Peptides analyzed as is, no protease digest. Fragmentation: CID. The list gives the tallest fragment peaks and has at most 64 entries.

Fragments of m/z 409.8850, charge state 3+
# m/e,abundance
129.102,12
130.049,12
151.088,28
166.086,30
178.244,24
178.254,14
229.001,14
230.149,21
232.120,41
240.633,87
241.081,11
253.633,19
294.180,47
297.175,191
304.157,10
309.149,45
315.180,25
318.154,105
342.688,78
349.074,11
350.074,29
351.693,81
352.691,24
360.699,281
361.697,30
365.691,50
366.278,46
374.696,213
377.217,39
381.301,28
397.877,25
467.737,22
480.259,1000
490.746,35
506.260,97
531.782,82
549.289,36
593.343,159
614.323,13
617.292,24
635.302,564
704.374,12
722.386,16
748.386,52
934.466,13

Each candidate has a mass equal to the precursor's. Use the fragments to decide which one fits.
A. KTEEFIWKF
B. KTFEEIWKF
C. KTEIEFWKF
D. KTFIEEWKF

B; KTFEEIWKF. Number of matched b and y ions: 14 for A, 19 for B, 10 for C and 11 for D.

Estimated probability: 99%
Assigned peaks:
ion	m/z
y3	480.26
b5	635.30
b6++	374.70
y4++	297.18
y4	593.34
b5++	318.15
b4	506.26
y3++	240.63
b8++	531.78
b6	748.39
b6-H2O++	365.69
y2	294.18
b5-H2O++	309.15
y3-NH3++	232.12
b3	377.22
y7-H2O++	490.75
y1	166.09
y5++	361.70
internal-WK	315.18
b5-H2O	617.29
y5-H2O++	352.69
b7++	467.74
b2	230.15
b4++	253.63
y5	722.39
b7	934.47
precursor++	614.32
y5-H2O	704.37